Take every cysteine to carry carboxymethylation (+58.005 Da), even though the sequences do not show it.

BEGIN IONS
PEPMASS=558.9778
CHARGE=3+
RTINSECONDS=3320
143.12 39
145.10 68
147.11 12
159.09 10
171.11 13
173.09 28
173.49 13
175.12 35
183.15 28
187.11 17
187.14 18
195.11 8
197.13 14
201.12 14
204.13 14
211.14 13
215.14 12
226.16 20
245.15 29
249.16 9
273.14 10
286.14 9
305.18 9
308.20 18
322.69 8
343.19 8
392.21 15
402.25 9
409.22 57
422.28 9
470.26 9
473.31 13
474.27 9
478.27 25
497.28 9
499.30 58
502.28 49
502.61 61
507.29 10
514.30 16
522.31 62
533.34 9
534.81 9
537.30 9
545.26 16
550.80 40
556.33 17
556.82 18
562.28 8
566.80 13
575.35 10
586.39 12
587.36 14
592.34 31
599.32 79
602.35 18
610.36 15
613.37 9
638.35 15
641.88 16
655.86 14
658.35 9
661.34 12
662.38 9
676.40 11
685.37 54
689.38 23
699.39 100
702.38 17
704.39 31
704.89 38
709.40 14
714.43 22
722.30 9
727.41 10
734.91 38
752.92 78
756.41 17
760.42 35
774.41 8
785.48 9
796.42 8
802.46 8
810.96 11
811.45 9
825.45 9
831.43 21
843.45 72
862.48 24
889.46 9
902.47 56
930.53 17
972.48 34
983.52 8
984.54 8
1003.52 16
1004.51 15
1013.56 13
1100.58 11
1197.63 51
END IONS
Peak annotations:
y1 +R 175.12
y3 +YA 409.22
y4 +L 522.31
y5 +Y 685.37
y5 2+ 343.19
y6 +A 756.41
y8 +ES 972.48
y9 +K 1100.58
y9 2+ 550.80
y10 +P 1197.63
y10 2+ 599.32
y11 2+ +L 655.86
y12 2+ +P 704.39
y13 2+ +P 752.92
y13 3+ 502.28
y14 2+ +V 802.46
b2 +AV 171.11
b6 575.35
a2 143.12
PPL internal 308.20
PPLPK internal 533.34
y13 3+ iso1 502.61
y12 2+ iso1 704.89
Hits:
* AVPPLPKESAYLYAR, 0.99
Molecular formula: C79H123N19O21
Monoisotopic mass: 1673.9141 Da
Precursor error: -1.5 ppm
Explained intensity: 37%
Bonds covered: 12 of 14
Organism: Sus scrofa
Observed mass: 1673.912 Da
Stretches of unproven order: E8-S9, Y13-A14

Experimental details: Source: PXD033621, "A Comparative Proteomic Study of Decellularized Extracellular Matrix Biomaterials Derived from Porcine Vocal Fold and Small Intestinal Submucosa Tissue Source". Organism: Sus scrofa. Experimental condition: material: vocal fold; treatment: decellularized. The protease here was trypsin. The peptides were measured on Orbitrap Fusion.